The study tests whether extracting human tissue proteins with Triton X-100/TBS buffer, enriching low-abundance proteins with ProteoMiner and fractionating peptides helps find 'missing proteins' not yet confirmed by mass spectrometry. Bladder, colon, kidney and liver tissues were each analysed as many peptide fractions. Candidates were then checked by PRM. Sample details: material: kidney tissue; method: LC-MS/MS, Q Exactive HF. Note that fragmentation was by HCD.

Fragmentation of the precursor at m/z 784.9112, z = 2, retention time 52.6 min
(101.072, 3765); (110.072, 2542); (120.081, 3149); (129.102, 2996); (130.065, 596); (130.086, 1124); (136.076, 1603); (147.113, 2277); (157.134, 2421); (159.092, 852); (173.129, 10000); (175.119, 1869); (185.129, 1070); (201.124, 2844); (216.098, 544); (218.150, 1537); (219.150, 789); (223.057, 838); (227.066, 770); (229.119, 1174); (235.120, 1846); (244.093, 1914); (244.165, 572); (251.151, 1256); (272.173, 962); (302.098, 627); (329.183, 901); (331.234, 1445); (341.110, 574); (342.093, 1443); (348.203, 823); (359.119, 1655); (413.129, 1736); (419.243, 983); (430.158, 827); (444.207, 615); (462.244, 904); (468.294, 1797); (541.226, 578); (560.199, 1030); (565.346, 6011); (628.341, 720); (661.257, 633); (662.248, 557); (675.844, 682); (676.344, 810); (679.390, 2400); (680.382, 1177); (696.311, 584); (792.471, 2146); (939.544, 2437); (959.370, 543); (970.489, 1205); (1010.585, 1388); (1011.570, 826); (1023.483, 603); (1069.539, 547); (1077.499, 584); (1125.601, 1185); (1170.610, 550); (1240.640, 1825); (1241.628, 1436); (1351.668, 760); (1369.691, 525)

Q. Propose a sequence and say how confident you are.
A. SIQDDAFINPHLAK
Confidence: 99%

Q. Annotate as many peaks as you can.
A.
  101.072 immonium Q
  110.072 immonium H
  120.081 immonium F
  129.102 y1-18
  130.086 y1-17
  147.113 y1
  157.134 internal-LA-28
  173.129 a2
  185.129 internal-LA
  201.124 b2
  216.098 internal-QD-28
  218.150 y2
  235.120 internal-PH
  244.093 internal-QD
  251.151 internal-HL
  302.098 internal-DDA
  329.183 b3
  331.234 y3
  348.203 internal-PHL
  359.119 internal-QDD
  419.243 internal-PHLA
  430.158 internal-QDDA
  444.207 b4
  462.244 internal-INPH
  468.294 y4
  541.226 b5-18
  565.346 y5
  675.844 y12-18^2+
  676.344 b12^2+
  679.390 y6
  792.471 y7
  939.544 y8
  1010.585 y9
  1125.601 y10
  1240.640 y11
  1351.668 b12